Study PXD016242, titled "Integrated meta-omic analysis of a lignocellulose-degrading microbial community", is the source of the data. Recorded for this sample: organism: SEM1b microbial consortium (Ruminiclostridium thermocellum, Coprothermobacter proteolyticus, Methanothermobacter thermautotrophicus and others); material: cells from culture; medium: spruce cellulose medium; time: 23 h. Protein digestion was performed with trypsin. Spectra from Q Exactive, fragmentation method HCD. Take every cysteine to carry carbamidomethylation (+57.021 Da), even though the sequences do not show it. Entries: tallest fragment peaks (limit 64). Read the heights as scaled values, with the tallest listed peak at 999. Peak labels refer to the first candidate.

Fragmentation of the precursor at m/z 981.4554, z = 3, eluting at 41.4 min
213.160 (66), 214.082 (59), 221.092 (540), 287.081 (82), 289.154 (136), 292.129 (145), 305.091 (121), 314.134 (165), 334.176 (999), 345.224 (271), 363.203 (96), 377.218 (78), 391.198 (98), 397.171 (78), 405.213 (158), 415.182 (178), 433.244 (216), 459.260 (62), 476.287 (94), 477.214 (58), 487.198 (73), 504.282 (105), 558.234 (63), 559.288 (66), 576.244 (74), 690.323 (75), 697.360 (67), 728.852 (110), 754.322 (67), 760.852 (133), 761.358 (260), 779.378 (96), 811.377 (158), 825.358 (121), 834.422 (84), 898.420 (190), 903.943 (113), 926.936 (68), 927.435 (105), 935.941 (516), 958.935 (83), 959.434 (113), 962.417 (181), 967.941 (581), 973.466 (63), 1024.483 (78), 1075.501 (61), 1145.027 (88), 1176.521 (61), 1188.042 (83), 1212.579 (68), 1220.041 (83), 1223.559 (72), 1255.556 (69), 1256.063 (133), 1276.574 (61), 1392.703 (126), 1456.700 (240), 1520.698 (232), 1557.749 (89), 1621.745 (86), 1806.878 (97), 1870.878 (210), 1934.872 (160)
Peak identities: 345.224 [y3 +AVR], 754.322 [y6 +M[Oxidation]M[Oxidation]D], 825.358 [y7 +A], 962.417 [y8 +H], 1075.501 [y9 +I], 1276.574 [y11 +SN], 1520.698 [y13 +PF], 760.852 [y13^2], 1621.745 [y14 +T], 811.377 [y14^2], 1934.872 [y17 +PTD], 967.941 [y17^2], 1024.483 [y18^2 +L], 1176.521 [y21^2 +GCS], 1220.041 [y22^2 +S], 1255.556 [y23^2 +A], 221.092 [b2 +GY], 334.176 [b3 +I], 433.244 [b4 +V], 504.282 [b5 +A], 690.323 [y6-64], 761.358 [y7-64], 898.420 [y8-64], 1212.579 [y11-64], 1456.700 [y13-64], 728.852 [y13-64^2], 1557.749 [y14-64], 779.378 [y14-64^2], 1870.878 [y17-64], 935.941 [y17-64^2], 958.935 [y17-18^2], 959.434 [y17-17^2], 1188.042 [y22-64^2], 1223.559 [y23-64^2], 476.287 [a5], 213.160 [int(IV)], 287.081 [int(SGC-18)], 305.091 [int(SGC)], 314.134 [int(PTD)], 415.182 [int(PTDT)], 559.288 [int(PFSNI)], 1256.063 [y23^2 13C]
Peptide: GYIVASGCSLPTDTPFSNIHAM[Oxidation]M[Oxidation]DAVR (0.99)
Mods: oxidation on M22 and oxidation on M23
Calculated mass: 2941.3409 Da
Mass error: +1.2 ppm
Cleavages seen: 15 of 26
From protein: Methyltransferase MtaA/CmuA family (Cthe_2785, A3DJ55)
Location: 314-340
Measured neutral mass: 2941.344 Da
Order not shown by the fragments: G1-Y2, G7-S9, P11-D13, P15-F16, S17-N18, M22-D24, A25-R27